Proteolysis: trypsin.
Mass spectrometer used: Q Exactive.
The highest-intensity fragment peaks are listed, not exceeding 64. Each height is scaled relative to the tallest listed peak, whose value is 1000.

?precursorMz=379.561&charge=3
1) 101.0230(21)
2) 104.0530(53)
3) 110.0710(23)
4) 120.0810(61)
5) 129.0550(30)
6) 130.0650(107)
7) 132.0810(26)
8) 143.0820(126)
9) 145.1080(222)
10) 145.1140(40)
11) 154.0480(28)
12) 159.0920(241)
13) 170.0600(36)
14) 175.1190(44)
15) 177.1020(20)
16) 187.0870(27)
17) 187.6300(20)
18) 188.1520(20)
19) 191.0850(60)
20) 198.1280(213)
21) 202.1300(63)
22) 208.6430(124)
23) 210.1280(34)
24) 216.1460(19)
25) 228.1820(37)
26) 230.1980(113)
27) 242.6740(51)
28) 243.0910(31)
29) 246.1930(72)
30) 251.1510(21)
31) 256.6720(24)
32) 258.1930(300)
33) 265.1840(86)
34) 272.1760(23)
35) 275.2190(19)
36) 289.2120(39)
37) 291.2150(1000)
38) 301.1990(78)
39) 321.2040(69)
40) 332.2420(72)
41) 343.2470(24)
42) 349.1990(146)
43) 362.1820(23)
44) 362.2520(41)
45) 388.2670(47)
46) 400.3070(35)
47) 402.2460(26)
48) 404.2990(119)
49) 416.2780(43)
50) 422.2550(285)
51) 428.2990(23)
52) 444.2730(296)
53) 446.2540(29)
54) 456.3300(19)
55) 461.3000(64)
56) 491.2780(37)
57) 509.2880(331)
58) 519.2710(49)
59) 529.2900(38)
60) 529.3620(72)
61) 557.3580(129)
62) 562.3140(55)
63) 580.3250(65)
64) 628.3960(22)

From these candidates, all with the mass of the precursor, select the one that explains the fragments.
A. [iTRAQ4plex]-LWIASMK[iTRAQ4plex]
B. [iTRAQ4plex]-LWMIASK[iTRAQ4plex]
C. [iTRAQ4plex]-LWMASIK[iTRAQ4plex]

A fits best. Match counts for b and y ions: 8 for A, 3 for B and 4 for C.

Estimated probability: 0.99
Fragment assignments: 291.22: y1 | 422.26: y2 | 509.29: y3 | 580.33: y4 | 258.19: b1 | 444.27: b2 | 557.36: b3 | 628.40: b4 | 491.28: y3-H2O | 562.31: y4-H2O | 230.20: a1 | 416.28: a2 | 529.36: a3 | 104.05: immonium M | 159.09: immonium W | 145.11: tag ion